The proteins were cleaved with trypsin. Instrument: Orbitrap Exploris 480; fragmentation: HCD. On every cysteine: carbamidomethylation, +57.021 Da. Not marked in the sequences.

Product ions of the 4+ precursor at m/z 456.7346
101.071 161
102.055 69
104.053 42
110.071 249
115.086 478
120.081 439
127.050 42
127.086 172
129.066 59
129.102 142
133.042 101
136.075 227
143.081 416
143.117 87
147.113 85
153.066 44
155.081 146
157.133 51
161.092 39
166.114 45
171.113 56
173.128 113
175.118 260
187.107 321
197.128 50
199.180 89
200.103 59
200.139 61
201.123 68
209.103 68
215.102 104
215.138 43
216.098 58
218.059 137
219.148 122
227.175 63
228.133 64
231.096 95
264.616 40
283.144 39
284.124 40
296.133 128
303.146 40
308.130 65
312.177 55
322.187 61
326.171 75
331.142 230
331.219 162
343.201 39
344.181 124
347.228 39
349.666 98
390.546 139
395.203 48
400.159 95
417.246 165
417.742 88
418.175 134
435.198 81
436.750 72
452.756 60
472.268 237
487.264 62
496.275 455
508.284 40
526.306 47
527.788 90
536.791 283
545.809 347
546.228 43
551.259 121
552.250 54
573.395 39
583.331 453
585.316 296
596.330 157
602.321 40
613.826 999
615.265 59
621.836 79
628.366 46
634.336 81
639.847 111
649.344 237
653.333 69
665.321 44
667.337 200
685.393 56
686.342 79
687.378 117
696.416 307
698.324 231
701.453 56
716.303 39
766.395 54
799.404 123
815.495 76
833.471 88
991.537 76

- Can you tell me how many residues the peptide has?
  Residues: 17.

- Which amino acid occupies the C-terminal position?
  R = arginine.

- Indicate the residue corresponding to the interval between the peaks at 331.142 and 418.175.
  The peaks are 87.033 apart, matching serine (S) with residue mass 87.032.

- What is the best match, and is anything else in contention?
  * CGLSQSTVSAHLGTLHR | 0.99

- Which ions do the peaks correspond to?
  - 101.071: imm Q
- 110.071: imm H
- 133.042: a1+
- 175.118: y1+
- 218.059: b2+
- 296.133: SAH internal
- 303.146: a3+
- 312.177: y2+
- 322.187: AHL internal
- 331.142: b3+
- 395.203: VSAH internal
- 400.159: b4-H2O+
- 417.246: y7++
- 418.175: b4+
- 452.756: y8++
- 487.264: y9-H2O++
- 496.275: y9++
- 526.306: y4+
- 545.809: y10++
- 546.228: b5+
- 583.331: y5+
- 596.330: y11++
- 639.847: y12++
- 696.416: y6+
- 716.303: b7-H2O+
- 833.471: y7+
- 991.537: y9+

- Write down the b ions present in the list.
  b2, b3, b4 and b5.

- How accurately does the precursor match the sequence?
  With a calculated m/z of 456.7350, the error comes to -0.8 ppm.

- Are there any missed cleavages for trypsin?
  Count: 0.